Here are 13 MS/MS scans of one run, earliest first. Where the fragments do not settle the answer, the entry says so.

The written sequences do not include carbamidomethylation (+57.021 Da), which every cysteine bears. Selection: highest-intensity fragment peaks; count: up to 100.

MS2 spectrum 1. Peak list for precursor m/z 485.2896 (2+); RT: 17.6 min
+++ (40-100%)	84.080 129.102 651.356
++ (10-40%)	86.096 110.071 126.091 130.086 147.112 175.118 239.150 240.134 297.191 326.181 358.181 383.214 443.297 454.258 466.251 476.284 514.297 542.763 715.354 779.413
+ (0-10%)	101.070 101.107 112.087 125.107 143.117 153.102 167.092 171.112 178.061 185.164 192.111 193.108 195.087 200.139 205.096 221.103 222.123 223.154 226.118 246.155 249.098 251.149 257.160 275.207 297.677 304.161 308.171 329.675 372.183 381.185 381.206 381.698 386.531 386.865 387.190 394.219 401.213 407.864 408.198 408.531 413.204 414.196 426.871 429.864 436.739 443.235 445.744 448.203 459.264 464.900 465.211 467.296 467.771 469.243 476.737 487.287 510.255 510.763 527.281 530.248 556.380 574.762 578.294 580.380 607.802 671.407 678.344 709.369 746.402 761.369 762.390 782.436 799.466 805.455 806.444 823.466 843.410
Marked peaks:
84.08 imm K-NH3
86.10 imm L/I
101.07 imm Q
101.11 imm K
129.10 y1-H2O+
130.09 y1-NH3+
143.12 a1+
147.11 y1+
171.11 b1+
275.21 y2+
304.16 b5-NH3++
414.20 b3+
443.30 y4+
476.28 p-H2O++
510.26 b4-NH3+
527.28 b4+
556.38 y5+
671.41 y6+
678.34 b6-NH3+
782.44 y7-NH3+
799.47 y7+
805.46 b7-H2O+
806.44 b7-NH3+
823.47 b7+
Sequences that fit:
- [Acetyl]-KQDLPAKK (prob. 0.85)
- none of these (prob. 0.15)
Monoisotopic mass: 968.5655 Da
Error: -0.9 ppm

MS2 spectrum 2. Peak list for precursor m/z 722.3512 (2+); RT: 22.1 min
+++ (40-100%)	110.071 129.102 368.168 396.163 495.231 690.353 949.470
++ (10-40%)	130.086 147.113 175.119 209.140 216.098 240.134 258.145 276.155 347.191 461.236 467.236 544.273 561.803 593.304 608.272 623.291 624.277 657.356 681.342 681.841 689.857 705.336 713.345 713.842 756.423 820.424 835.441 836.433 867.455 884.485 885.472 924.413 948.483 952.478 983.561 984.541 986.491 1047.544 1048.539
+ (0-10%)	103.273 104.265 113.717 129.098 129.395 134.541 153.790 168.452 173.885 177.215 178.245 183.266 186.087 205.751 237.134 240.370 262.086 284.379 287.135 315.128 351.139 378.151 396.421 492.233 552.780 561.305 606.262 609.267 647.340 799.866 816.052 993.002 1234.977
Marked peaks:
110.07 imm H
129.10 y1-H2O+
130.09 y1-NH3+
147.11 y1+
186.09 int NA
209.14 int HV-CO
237.13 int HV
258.15 y2-H2O+
262.09 int M[Oxidation]N
276.16 y2+
315.13 int NAE
347.19 y3+
368.17 a4+
378.15 b4-H2O+
396.16 b4+
461.24 y4+
467.24 a5+
492.23 b9++
495.23 b5+
544.27 y5-CH4SO+
561.31 y10-CH4SO++
561.80 y10-CH4SO++ iso1
593.30 y10++
606.26 b6-H2O+
608.27 y5+
624.28 b6+
657.36 y6-CH4SO+
690.35 p-CH4SO++
705.34 b7-H2O+
713.35 p-H2O++
713.84 p-NH3++
756.42 y7-CH4SO+
820.42 y7+
836.43 b8+
885.47 y8-CH4SO+
949.47 y8+
984.54 y9-CH4SO+
1048.54 y9+
Sequences that fit:
- SGNHVQ[Deamidated]VIM[Oxidation]NAEK (prob. 0.98)
Monoisotopic mass: 1442.6824 Da
Error: +3.8 ppm

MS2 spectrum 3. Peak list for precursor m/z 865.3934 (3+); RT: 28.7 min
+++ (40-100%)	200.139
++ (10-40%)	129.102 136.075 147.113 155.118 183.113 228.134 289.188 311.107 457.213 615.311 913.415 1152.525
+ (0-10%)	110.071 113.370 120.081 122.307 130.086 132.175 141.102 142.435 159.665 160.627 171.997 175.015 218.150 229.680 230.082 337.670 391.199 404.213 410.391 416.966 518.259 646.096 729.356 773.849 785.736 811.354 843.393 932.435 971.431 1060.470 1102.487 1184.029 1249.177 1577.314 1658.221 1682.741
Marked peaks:
110.07 imm H
120.08 imm F
129.10 y1-H2O+
130.09 y1-NH3+
136.08 imm Y
147.11 y1+
200.14 a2+
218.15 y2+
228.13 b2+
289.19 y3+
311.11 int YM[Oxidation]
391.20 b3+
404.21 y4+
457.21 y8-H2O++
518.26 y5+
615.31 y6+
729.36 y7+
913.42 y8-H2O+
1060.47 y9+
1102.49 y18++
1184.03 y19++
1682.74 y14+
Sequences that fit:
- NIYM[Oxidation]VQFHNENKEW[Oxidation]NPNDAAK (prob. 0.70)
- none of these (prob. 0.30)

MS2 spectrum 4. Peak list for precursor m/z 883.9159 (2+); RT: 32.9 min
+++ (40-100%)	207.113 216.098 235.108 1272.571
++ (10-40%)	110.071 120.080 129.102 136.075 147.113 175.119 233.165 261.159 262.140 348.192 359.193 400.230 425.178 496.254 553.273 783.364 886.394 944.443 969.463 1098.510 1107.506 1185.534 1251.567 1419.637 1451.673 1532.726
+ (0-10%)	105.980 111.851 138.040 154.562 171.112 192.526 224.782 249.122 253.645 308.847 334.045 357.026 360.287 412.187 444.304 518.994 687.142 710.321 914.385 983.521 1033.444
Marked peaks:
110.07 imm H
120.08 imm F
129.10 y1-H2O+
136.08 imm Y
147.11 y1+
207.11 a2+
233.17 int LF-CO
235.11 b2+
261.16 int LF
262.14 y2+
348.19 b3+
359.19 y3+
425.18 int SE[Methyl]GH
496.25 y4+
553.27 y5+
710.32 y13++
783.36 y7+
969.46 y9+
1098.51 y10+
1185.53 y11+
1272.57 y12+
1419.64 y13+
1532.73 y14+
Sequences that fit:
- AYLFSSESVSE[Methyl]GHPDK (prob. 0.90)
Monoisotopic mass: 1765.8159 Da
Error: +0.8 ppm

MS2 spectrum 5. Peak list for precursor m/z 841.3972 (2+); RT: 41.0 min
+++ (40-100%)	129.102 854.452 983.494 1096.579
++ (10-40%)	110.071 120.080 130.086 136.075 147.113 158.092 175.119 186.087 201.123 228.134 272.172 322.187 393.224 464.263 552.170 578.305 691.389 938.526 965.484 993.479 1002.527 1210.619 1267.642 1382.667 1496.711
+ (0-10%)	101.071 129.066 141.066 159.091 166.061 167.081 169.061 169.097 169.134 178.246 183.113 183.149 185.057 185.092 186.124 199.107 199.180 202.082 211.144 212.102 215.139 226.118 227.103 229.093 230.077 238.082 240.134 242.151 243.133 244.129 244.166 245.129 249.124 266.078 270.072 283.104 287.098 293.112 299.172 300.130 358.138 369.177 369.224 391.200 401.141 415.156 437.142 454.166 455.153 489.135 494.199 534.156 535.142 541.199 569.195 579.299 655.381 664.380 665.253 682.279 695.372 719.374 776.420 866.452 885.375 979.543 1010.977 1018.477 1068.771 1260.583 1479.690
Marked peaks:
120.08 imm F
136.08 imm Y
158.09 a2+
169.06 b2-NH3+
175.12 y1+
186.09 b2+
202.08 int NN[Deamidated]-CO
215.14 int IE-CO
228.13 int NI
230.08 int NN[Deamidated]
243.13 int IE
283.10 b3-NH3+
287.10 int NN[Deamidated]G
293.11 int EY
299.17 int INA
300.13 b3+
322.19 y2+
358.14 int ANN[Deamidated]G
391.20 int YIN
393.22 y3+
401.14 int NN[Deamidated]GN
415.16 b4+
454.17 b5-H2O+
455.15 b5-NH3+
464.26 y4+
569.20 b6-NH3+
578.31 y5+
682.28 b7-NH3+
691.39 y6+
854.45 y7+
965.48 y8-H2O+
983.49 y8+
1096.58 y9+
1210.62 y10+
1267.64 y11+
1382.67 y12+
1479.69 y13-NH3+
1496.71 y13+
Sequences that fit:
- NANN[Deamidated]GNIEYINAAFR (prob. 0.99)
Monoisotopic mass: 1680.7856 Da
Error: -3.4 ppm

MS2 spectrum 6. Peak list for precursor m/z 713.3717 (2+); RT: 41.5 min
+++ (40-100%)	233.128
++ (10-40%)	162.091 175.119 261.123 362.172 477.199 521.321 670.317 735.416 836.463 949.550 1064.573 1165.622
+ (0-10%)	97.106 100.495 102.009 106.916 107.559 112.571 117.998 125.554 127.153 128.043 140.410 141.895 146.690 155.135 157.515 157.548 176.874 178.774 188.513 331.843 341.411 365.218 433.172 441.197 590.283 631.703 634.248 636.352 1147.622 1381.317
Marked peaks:
175.12 y1+
233.13 a2+
261.12 b2+
362.17 b3+
477.20 b4+
521.32 y4+
590.28 b5+
636.35 y5+
735.42 y6+
836.46 y7+
949.55 y8+
1064.57 y9+
1147.62 y10-H2O+
1165.62 y10+
Sequences that fit:
- [Delta:H(2)C(2)]-AYTDLTVDFAKR (prob. 0.70)
- none of these (prob. 0.30)

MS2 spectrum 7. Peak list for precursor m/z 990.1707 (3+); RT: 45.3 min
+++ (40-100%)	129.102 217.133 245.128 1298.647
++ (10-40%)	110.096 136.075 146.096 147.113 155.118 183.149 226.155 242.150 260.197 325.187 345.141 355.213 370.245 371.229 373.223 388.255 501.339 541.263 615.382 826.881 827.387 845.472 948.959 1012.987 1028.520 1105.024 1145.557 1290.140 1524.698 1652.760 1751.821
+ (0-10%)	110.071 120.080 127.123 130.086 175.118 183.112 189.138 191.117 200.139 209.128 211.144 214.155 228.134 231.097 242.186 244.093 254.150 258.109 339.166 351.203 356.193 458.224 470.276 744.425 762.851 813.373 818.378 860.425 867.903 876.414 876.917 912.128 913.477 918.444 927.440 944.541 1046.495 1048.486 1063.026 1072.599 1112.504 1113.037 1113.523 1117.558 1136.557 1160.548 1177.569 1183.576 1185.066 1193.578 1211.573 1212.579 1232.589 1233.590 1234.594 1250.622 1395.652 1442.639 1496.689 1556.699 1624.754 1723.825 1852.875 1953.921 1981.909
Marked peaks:
120.08 imm F
129.10 y1-H2O+
130.09 y1-NH3+
136.08 imm Y
146.10 a1+
147.11 y1+
183.15 int PI-CO
200.14 int AK
211.14 int PI
214.16 int LQ-CO
217.13 a2+
226.16 int KP
228.13 int IN
231.10 int TE
242.15 int LQ
242.19 y2-H2O+
244.09 int EN
245.13 b2+
258.11 int EQ
260.20 y2+
325.19 int PIN
345.14 int TEN
355.21 b3-H2O+
356.19 b3-NH3+
370.25 y3-H2O+
371.23 y3-NH3+
373.22 b3+
388.26 y3+
458.22 int EQVT
470.28 b4+
501.34 y4+
541.26 int PINTD
615.38 y5+
744.43 y6+
845.47 y7+
860.43 y15-NH3++
913.48 b8+
944.54 y8+
948.96 b16++
1012.99 b17++
1028.52 y17++
1072.60 y9+
1113.04 b19++
1136.56 y19++
1177.57 b20++
1185.07 y20-NH3++
1193.58 y20++
1234.59 b21++
1290.14 y22-NH3++
1298.65 y22++
Sequences that fit:
- [Delta:H(2)C(2)]-FAKPINTDYREGVSYEQVTENLQIK (prob. 0.85)
- none of these (prob. 0.15)
Monoisotopic mass: 2967.4978 Da
Error: -2.5 ppm

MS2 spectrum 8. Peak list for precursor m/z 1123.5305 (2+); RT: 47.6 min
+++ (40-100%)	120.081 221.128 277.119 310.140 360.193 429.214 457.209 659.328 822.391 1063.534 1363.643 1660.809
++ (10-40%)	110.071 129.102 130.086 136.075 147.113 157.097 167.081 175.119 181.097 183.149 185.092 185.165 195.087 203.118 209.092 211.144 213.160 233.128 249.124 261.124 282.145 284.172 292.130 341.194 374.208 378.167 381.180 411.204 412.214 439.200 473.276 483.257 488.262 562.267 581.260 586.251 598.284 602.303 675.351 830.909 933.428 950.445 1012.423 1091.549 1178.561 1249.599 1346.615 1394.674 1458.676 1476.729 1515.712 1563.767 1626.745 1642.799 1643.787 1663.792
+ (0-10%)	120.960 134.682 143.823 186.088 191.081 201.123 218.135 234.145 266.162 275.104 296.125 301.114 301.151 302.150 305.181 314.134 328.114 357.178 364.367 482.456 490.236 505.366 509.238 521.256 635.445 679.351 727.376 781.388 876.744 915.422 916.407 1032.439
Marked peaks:
110.07 imm H
120.08 imm F
129.10 y1-H2O+
130.09 y1-NH3+
136.08 imm Y
147.11 y1+
157.10 int PS-CO
167.08 int PS-H2O
181.10 a2+
185.09 int PS
186.09 int NA
191.08 b2-H2O+
195.09 int GH
201.12 int SI
209.09 b2+
221.13 int TF-CO
249.12 int TF
266.16 y2-H2O+
277.12 int FE
282.15 a3+
284.17 y2+
292.13 b3-H2O+
296.13 int EPS-H2O
301.11 int NAD
310.14 b3+
314.13 int EPS
341.19 y3+
357.18 int DIQ
378.17 int TFE
429.21 a4+
439.20 b4-H2O+
457.21 b4+
483.26 int PSINA
488.26 y4+
586.25 b5+
598.28 int PSINAD
602.30 y5+
659.33 y6+
822.39 y7+
830.91 y15++
933.43 y8-NH3+
950.45 y8+
1063.53 y9+
1178.56 y10+
1249.60 y11+
1346.62 y12-NH3+
1363.64 y12+
1476.73 y13+
1563.77 y14+
1626.75 b15-H2O+
1642.80 y15-H2O+
1643.79 y15-NH3+
1660.81 y15+
Sequences that fit:
- [Glu->pyro-Glu]-EPTFEPSINADIQYGNFGHK (prob. 0.75)
- none of these (prob. 0.25)

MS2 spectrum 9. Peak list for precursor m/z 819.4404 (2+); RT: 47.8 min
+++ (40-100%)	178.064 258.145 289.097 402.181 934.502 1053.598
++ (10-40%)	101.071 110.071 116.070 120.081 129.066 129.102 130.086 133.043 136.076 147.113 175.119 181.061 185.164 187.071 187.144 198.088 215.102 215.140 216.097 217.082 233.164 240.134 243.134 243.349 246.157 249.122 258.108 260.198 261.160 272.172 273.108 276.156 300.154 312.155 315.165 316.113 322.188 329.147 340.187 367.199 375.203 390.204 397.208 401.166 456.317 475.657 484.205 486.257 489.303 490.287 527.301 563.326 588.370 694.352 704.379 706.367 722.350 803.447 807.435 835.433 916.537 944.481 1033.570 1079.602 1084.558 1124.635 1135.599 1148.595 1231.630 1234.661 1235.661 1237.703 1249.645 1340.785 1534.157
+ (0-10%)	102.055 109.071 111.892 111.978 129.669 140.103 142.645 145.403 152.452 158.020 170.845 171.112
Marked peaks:
101.07 a2+
102.06 imm E
110.07 imm H
129.07 b2+
129.10 y1-H2O+
130.09 y1-NH3+
147.11 y1+
258.11 b3+
258.15 y2-H2O+
276.16 y2+
322.19 int LAH
401.17 b4+
490.29 y4+
527.30 y9++
694.35 a7+
704.38 y6+
722.35 b7+
803.45 y7+
807.44 a8+
835.43 b8+
916.54 y8+
934.50 b9+
1033.57 b10+
1053.60 y9+
1124.64 y10+
1148.60 b11+
1231.63 b12-H2O+
1237.70 y11+
1249.65 b12+
Sequences that fit:
- GAEE[Methyl]LAHLVVDTIEK (prob. 0.90)
Monoisotopic mass: 1636.8672 Da
Error: -0.6 ppm

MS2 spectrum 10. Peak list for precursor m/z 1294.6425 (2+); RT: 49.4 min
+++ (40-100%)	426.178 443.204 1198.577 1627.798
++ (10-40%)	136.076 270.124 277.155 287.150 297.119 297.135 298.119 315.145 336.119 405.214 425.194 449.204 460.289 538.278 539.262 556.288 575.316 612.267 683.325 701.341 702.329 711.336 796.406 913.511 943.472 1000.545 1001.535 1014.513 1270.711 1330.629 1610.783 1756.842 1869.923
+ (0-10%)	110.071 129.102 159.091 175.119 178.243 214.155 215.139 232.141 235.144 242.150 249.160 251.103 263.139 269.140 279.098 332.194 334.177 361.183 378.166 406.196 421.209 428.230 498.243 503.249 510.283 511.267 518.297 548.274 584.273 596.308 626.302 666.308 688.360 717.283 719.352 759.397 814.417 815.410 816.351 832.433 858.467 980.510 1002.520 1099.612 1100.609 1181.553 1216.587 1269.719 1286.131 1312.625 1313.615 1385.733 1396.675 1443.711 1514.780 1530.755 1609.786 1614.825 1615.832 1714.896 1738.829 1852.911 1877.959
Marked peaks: none
Sequences that fit: unidentified

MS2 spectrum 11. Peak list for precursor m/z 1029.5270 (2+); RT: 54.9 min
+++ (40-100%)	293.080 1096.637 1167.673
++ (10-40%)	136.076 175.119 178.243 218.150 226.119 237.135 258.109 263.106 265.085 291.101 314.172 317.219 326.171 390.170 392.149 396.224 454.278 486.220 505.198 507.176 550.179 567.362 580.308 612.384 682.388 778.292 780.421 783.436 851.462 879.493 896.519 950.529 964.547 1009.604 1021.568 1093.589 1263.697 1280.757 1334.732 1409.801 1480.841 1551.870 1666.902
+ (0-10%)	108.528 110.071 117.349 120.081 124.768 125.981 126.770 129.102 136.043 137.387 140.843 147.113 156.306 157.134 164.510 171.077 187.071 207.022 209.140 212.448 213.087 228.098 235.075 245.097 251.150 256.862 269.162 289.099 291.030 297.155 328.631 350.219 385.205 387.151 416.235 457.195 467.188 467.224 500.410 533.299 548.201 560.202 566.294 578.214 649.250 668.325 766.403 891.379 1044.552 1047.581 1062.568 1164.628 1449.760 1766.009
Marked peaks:
110.07 imm H
129.10 y1-H2O+
136.04 a1+
147.11 y1+
187.07 int DA
209.14 int HV-CO
218.15 y2+
237.14 int HV
251.15 int LH
258.11 int DAA
265.09 a2+
293.08 b2+
314.17 int AEL
317.22 y3+
350.22 int LHV
387.15 int DAAE
392.15 b3+
454.28 y4+
467.22 int TDLH
507.18 b4+
560.20 b5-H2O+
567.36 y5+
578.21 b5+
649.25 b6+
682.39 y6+
766.40 y7-NH3+
778.29 b7+
783.44 y7+
879.49 y8-NH3+
891.38 b8+
896.52 y8+
1009.60 y9+
1096.64 y10+
1167.67 y11+
1280.76 y12+
1409.80 y13+
1480.84 y14+
1551.87 y15+
1666.90 y16+
Sequences that fit:
- M[Dioxidation]EVDAAELASLLTDLHVAK (prob. 0.90)
Monoisotopic mass: 2057.0351 Da
Error: +2.1 ppm

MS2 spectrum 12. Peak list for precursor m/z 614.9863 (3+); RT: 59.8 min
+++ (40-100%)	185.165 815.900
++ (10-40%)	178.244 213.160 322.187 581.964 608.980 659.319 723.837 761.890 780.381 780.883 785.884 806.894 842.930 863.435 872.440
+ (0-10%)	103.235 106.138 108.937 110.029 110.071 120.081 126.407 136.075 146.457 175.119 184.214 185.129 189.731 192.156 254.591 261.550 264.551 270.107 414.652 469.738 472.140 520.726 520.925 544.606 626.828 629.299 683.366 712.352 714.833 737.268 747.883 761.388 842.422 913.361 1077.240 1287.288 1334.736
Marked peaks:
120.08 imm F
175.12 y1+
185.13 int LA
185.17 a2+
213.16 b2+
322.19 y2+
520.73 y9-NH3++
581.96 y15+++
608.98 p-H2O+++
659.32 y11++
714.83 y12-H2O++
723.84 y12++
780.38 y13++
780.88 y13++ iso1
806.89 y14-H2O++
815.90 y14++
863.44 y15-H2O++
872.44 y15++
Sequences that fit:
- VLAIELFNAAQALEFR plus a calcium ion in place of two protons (+37.947 Da), site not determined (prob. 0.35)
- none of these (prob. 0.65)

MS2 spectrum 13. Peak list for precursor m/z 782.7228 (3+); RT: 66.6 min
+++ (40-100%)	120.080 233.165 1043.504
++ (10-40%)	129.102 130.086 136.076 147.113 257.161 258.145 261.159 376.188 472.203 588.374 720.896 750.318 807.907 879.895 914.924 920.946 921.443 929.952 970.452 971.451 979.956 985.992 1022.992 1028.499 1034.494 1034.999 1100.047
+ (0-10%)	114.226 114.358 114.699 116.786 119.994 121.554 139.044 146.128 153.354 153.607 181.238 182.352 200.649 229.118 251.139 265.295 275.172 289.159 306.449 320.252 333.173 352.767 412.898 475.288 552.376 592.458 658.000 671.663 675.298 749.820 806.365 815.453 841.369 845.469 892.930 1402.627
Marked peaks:
120.08 imm F
129.10 y1-H2O+
130.09 y1-NH3+
147.11 y1+
229.12 int ID
233.17 a2+
257.16 y2-H2O+
258.15 y2-NH3+
261.16 b2+
275.17 y2+
376.19 b3+
472.20 int DLQD
475.29 y4+
588.37 y5+
807.91 y14++
920.95 y16-NH3++
921.44 y16-NH3++ iso1
985.99 y17++
1034.49 y18-H2O++
1035.00 y18-NH3++
1043.50 y18++
1100.05 y19++
Sequences that fit:
- FIDLQDIVSQFGIEDLSLQK plus a calcium ion in place of two protons (+37.947 Da), site not determined (prob. 0.40)
- none of these (prob. 0.60)

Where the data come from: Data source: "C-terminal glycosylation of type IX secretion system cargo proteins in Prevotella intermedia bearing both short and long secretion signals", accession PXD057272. The sample analysed here came from Prevotella intermedia ATCC 25611 = DSM 20706. Sample conditions: strain: ATCC 25611; medium: brain-heart infusion and tryptic soy broth with hemin, vitamin K and cysteine; time: 24 h growth. Digestion was done with trypsin. Data were collected on Orbitrap Fusion Lumos.